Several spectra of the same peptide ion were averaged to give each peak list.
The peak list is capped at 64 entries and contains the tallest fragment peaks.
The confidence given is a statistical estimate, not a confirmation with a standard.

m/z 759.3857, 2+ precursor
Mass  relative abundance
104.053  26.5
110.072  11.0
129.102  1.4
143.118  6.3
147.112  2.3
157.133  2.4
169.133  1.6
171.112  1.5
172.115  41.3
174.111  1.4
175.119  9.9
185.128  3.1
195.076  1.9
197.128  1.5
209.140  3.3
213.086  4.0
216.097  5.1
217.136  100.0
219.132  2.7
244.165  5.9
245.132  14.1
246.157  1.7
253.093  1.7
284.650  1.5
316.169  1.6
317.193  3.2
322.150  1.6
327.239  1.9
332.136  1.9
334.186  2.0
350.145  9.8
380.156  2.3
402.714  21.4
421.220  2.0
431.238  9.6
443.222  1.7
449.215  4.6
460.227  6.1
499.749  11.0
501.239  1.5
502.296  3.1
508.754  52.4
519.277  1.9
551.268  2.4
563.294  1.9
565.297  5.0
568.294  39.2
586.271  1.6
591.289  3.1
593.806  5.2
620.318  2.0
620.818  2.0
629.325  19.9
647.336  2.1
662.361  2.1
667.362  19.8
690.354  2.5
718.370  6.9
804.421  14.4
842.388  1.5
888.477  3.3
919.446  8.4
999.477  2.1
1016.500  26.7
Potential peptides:
  M[Oxidation]IAGLPDHVHNAAR [99%]
PTMs: oxidation on M1
Share of listed intensity explained: 60%
Cleavages seen: 12 of 13
Peak identities:
y9^2+	508.754
y5	568.294
y9	1016.500
imm. M	104.053
y7^2+	402.714
y12^2+	629.325
y6	667.362
y7	804.421
y9-18^2+	499.749
imm. H	110.072
y1	175.119
int(PDH)	350.145
y4	431.238
y8	919.446
int(GL-28)	143.118
y8^2+	460.227
y11^2+	593.806
y10^2+	565.297
int(PDHV)	449.215
int(PD)	213.086
y3	317.193
int(IA)	185.128
int(IA-28)	157.133
y5-17	551.268
y9-17	999.477
y12-17^2+	620.818
y12-18^2+	620.318
int(DH)	253.093
y2	246.157
int(PDHVH)	586.271
int(GL)	171.112
b2-64	197.128

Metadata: Derived from Escherichia coli. MS/MS fragmentation: HCD.